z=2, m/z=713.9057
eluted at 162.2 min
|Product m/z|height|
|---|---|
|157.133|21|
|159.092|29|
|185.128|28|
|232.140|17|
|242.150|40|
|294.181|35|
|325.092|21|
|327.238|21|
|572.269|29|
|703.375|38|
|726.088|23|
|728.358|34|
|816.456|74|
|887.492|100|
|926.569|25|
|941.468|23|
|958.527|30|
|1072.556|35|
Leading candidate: LAGLNAAIQTIE(cam)R (confidence 40%)
Measured neutral mass: 1425.797 Da
Ions assigned:
| m/z | ion |
|---|---|
| 157.133 | a2 |
| 185.128 | b2 |
| 242.150 | b3 |
| 703.375 | y5 |
| 816.456 | y6 |
| 887.492 | y7 |
| 958.527 | y8 |

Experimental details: The sample: organism: Trichodesmium; material: colonies of mixed morphology; setting: open ocean surface, subtropical Atlantic; extract: SDS protein extract, tryptic digest. Digestion protease: trypsin. The spectra were recorded on Q Exactive HF.